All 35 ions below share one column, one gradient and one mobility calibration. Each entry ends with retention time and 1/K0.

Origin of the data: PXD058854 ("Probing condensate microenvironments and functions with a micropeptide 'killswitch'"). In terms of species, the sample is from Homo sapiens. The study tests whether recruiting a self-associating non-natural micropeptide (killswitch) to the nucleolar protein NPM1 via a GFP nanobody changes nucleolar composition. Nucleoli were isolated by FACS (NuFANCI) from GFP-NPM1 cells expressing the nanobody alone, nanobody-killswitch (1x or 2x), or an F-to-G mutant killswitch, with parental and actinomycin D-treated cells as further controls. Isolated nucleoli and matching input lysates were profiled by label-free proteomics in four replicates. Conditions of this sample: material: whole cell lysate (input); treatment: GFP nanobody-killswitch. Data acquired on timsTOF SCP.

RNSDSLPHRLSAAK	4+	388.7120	13.4	0.739
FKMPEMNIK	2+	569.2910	33.3	0.891
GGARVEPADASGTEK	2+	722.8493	11.6	0.967
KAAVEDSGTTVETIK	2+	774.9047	18.1	1.043
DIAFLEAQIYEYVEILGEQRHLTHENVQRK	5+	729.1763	61.2	0.920
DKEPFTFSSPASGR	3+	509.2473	29.0	0.827
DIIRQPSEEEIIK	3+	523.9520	30.2	0.825
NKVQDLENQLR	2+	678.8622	37.2	1.002
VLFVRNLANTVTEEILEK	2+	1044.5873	55.1	1.266
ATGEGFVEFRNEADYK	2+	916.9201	30.0	1.185
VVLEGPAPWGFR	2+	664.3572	44.4	0.960
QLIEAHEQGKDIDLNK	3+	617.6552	21.7	0.906
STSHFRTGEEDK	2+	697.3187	10.8	0.967
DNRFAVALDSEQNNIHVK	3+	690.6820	32.3	0.970
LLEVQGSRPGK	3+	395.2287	17.1	0.722
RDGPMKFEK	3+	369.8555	13.4	0.712
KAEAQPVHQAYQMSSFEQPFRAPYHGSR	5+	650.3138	30.8	0.917
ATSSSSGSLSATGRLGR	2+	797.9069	17.1	1.133
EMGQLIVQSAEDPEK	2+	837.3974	33.2	1.078
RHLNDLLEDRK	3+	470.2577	18.0	0.761
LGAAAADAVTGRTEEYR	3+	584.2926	23.6	0.830
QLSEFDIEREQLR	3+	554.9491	32.7	0.852
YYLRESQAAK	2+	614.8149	14.3	0.956
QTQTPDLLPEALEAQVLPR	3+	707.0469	53.9	0.965
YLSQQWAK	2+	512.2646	22.2	0.858
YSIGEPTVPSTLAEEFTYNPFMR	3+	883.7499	60.6	1.071
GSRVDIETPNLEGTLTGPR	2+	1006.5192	37.2	1.208
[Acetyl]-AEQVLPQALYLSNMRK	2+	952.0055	48.3	1.205
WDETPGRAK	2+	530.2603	12.7	0.865
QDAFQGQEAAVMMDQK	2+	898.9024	31.9	1.110
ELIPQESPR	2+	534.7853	22.8	0.896
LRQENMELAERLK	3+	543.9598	24.0	0.849
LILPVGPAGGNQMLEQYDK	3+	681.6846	47.1	0.861
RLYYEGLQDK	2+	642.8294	22.3	0.958
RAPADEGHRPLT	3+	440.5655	11.5	0.810